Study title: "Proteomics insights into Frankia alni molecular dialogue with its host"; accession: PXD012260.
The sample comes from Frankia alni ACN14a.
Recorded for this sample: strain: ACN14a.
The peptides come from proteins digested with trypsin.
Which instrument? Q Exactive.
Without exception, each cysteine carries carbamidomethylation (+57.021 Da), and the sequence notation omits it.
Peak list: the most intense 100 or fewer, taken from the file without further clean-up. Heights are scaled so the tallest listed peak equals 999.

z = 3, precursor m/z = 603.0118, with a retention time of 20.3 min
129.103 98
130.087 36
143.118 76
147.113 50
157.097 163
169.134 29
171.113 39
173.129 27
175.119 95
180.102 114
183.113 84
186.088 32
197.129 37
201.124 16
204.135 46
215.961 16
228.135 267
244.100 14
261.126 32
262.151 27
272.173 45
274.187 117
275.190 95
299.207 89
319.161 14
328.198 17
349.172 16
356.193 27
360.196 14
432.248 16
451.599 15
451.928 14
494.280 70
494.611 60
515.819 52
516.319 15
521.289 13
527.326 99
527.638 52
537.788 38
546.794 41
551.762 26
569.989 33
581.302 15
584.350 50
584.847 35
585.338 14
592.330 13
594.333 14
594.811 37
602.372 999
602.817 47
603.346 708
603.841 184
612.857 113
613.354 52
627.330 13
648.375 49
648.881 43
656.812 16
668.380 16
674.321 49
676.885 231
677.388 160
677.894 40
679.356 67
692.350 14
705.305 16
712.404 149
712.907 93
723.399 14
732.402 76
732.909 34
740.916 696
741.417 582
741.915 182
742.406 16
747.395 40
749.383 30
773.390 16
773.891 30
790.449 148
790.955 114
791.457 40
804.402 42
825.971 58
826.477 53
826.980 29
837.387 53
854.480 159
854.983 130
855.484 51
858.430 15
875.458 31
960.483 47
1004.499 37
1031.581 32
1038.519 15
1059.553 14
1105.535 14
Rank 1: VGAVGAGAGHGPVHVLRPR, secure
Matched intensity: 53%
Cleavages seen: 12 of 18
Taxon: Frankia alni
Peak identities:
129.103  a2+
143.118  int(AV-CO)
157.097  b2+
169.134  int(PV-CO)
171.113  int(AV)
175.119  y1+
186.088  int(GAG)
197.129  int(PV)
228.135  b3+
272.173  y2+
515.819  y9++
516.319  y9++ iso1
569.989  y18+++
584.350  y10++
584.847  y10++ iso1
612.857  y11++
613.354  y11++ iso1
648.375  y12++
648.881  y12++ iso1
668.380  y13-NH3++
676.885  y13++
677.388  y13++ iso1
677.894  y13++ iso2
712.404  y14++
712.907  y14++ iso1
732.402  y15-NH3++
732.909  y15-NH3++ iso1
740.916  y15++
741.417  y15++ iso1
741.915  y15++ iso2
790.449  y16++
790.955  y16++ iso1
791.457  y16++ iso2
825.971  y17++
826.477  y17++ iso1
826.980  y17++ iso2
854.480  y18++
854.983  y18++ iso1
855.484  y18++ iso2